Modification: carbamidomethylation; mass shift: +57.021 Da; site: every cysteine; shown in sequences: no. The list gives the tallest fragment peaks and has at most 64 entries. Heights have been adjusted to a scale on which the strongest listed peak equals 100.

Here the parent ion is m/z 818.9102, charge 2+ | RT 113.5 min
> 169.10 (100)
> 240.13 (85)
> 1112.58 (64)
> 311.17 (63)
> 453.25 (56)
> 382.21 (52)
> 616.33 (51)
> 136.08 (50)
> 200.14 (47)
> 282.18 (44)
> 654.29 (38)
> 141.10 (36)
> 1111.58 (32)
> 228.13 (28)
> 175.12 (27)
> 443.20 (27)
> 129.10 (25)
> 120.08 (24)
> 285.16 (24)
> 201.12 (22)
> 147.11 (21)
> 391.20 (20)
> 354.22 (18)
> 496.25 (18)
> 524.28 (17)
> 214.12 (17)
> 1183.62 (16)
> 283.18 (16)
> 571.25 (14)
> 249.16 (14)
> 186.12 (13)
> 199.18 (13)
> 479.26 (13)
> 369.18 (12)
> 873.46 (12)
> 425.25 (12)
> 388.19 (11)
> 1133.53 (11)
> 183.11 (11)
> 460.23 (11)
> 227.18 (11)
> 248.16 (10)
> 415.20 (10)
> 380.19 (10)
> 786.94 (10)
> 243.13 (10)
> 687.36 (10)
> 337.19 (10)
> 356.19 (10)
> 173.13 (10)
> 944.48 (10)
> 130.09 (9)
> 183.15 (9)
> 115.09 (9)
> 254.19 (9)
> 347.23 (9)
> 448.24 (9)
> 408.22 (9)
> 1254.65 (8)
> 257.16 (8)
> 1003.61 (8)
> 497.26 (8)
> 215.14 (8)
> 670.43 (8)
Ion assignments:
| m/z | ion |
|---|---|
| 129.10 | y1-H2O |
| 130.09 | y1-NH3 |
| 136.08 | imm(Y) |
| 147.11 | y1 |
| 200.14 | a2 |
| 228.13 | b2 |
| 347.23 | y3 |
| 391.20 | b3 |
| 1133.53 | y10 |
Possible sequences:
#1 NLYLEENGDEISIK	0.50
Observed mass: 1635.806 Da

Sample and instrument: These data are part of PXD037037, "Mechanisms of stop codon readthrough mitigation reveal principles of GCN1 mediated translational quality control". The study covers Caenorhabditis elegans and Homo sapiens. Digestion was done with trypsin. MS/MS on Q Exactive HF, fragmentation by HCD.